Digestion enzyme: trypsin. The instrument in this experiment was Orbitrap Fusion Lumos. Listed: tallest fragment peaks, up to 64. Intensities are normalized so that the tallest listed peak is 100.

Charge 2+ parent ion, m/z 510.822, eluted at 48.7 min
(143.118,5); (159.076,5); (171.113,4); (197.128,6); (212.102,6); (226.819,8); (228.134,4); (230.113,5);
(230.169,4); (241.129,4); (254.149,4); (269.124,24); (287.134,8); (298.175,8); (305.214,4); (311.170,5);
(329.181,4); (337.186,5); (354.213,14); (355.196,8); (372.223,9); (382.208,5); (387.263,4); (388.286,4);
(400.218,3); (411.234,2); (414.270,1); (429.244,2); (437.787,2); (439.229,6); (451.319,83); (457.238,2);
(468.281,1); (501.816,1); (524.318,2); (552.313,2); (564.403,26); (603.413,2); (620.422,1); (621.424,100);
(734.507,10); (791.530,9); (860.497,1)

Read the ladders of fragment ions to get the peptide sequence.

The precursor appears at m/z 510.822 with charge 2+; its neutral mass is 1019.629 Da.

Reading the y ions from the C-terminus, with water plus a proton (19.018) as the start:
y1 451.319: +432.301 = K(+304.21)
y2 564.403: +113.084 = L/I
y3 621.424: +57.021 = G
y4 734.507: +113.083 = L/I
y5 791.530: +57.023 = G
From: last y ion; to: whole peptide (MH+); difference: 229.11 = possibly Q + T (order not shown)

The b-ion series, read from the N-terminus, with a start of 1.007 (one proton):
b ion 230.113: +229.106 = possibly Q + T (order not shown)
b ion 287.134: +57.021 = G
b ion 400.218: +113.084 = L/I
b ion 457.238: +57.020 = G
MH+ less water exceeds the last b ion by 545.39, corresponding to possibly K(+304.21) + L/I (order not shown)

What the steps support is [229.106]GLGLK(tmtpro); they leave the rest open. Mass does not tell L from I, so L stands for either.

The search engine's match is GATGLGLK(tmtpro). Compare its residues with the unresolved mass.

GAT weighs 229.106, for the gap of 229.106.
Calculated mass 1019.630 Da; observed 1019.629 Da.

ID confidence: 99%
Peaks accounted for:
- internal GL-28, 143.12
- internal TG, 159.08
- internal GL, 171.11
- b3-18, 212.10
- internal GLG, 228.13
- b3, 230.11
- b4-18, 269.12
- b4, 287.13
- cleaved tag, 305.21
- internal TGLG, 329.18
- a5, 372.22
- b5-18, 382.21
- b5, 400.22
- a6, 429.24
- y6-18(2+), 437.79
- b6-18, 439.23
- y1, 451.32
- b6, 457.24
- precursor-18(2+), 501.82
- b7-18, 552.31
- y2, 564.40
- y3-18, 603.41
- y3, 621.42
- y4, 734.51
- y5, 791.53